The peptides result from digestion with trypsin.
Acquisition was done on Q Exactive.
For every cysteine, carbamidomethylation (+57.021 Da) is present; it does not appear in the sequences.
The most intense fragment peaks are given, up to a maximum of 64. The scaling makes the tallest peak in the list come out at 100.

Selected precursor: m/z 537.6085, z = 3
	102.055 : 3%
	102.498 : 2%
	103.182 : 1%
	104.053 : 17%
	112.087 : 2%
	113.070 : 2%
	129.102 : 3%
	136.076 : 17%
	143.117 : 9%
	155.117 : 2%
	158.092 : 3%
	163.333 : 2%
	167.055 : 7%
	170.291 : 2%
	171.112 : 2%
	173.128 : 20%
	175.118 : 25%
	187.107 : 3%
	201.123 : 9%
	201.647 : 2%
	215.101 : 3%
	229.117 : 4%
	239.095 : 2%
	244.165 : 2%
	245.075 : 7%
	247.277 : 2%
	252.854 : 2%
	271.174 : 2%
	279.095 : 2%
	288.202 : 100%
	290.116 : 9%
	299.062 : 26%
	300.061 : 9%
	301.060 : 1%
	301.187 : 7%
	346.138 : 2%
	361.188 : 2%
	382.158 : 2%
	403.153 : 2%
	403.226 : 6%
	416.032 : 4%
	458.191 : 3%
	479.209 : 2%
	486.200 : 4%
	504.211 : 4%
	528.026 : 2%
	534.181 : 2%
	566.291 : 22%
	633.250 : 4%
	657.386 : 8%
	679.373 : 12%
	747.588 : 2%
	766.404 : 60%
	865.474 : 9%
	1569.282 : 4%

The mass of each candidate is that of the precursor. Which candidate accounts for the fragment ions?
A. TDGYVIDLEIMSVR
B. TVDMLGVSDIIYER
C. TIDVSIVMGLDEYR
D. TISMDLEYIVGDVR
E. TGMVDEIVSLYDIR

It's E: TGMVDEIVSLYDIR.

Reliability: high, 99%
Matched peaks:
| m/z | ion |
|---|---|
| 102.055 | imm E |
| 104.053 | imm M |
| 112.087 | imm R-NH3 |
| 136.076 | imm Y |
| 158.092 | y1-NH3+ |
| 173.128 | int(SL-CO) |
| 175.118 | y1+ |
| 187.107 | int(VS) |
| 201.123 | int(SL) |
| 215.101 | int(VD) |
| 229.117 | int(DI) |
| 245.075 | int(DE) |
| 271.174 | y2-NH3+ |
| 279.095 | int(YD) |
| 288.202 | y2+ |
| 290.116 | b3+ |
| 403.226 | y3+ |
| 479.209 | int(SLYD) |
| 486.200 | b5-H2O+ |
| 504.211 | b5+ |
| 566.291 | y4+ |
| 633.250 | b6+ |
| 679.373 | y5+ |
| 766.404 | y6+ |
| 865.474 | y7+ |